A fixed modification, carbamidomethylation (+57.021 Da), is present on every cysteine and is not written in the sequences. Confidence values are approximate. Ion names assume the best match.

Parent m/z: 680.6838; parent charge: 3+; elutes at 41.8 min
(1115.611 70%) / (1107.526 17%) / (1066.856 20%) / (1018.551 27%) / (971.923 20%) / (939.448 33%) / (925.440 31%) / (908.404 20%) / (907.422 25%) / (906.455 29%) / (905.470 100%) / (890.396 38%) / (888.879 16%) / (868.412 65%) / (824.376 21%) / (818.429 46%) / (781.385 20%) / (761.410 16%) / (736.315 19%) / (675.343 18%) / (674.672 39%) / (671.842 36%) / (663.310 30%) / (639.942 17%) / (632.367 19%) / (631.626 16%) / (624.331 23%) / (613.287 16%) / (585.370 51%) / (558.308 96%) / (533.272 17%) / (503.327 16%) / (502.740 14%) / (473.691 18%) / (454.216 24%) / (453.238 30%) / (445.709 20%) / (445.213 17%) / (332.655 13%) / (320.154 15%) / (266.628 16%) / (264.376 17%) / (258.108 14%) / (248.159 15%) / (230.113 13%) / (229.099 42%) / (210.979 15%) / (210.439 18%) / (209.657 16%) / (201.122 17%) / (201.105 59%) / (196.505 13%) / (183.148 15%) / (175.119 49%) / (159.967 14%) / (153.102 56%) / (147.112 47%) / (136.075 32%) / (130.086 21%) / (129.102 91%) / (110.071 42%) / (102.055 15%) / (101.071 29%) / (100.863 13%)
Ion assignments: 175.119: y1 +R, 503.327: y4 +ISK, 632.367: y5 +E, 761.410: y6 +E, 818.429: y7 +G, 905.470: y8 +S, 453.238: y8²⁺, 1018.551: y9 +L, 1115.611: y10 +P, 558.308: y10²⁺, 258.108: b2 +QE, 824.376: b8, 925.440: b9 +T, 332.655: b6-H2O²⁺, 736.315: b7-NH3, 907.422: b9-H2O, 908.404: b9-NH3, 454.216: b9-H2O²⁺, 502.740: b10-H2O²⁺, 101.071: a1, 230.113: a2, 674.672: parent-H2O³⁺, 201.122: int LS, 102.055: E immonium, 110.071: H immonium
Candidate sequences:
#1 QETSHVAATPLSGEEISKR 99%
Chemical formula: C85H142N26O32
Mass error: +0.6 ppm
Explained intensity: 43%
Neutral mass: 2039.030 Da

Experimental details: Organism: Marchantia polymorpha. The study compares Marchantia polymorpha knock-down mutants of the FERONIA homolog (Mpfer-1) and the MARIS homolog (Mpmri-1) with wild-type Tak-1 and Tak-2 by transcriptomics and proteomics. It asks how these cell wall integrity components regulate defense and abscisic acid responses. Recorded for this sample: run type: fraction series; material: thallus with rhizoids; pooled conditions: Tak-1, Tak-2, Mpfer-1, Mpmri-1; extract: strong cation exchange fractionation; fraction: SCX fraction 8. The proteins had been digested by trypsin. Instrument = Q Exactive Plus; fragmentation = HCD.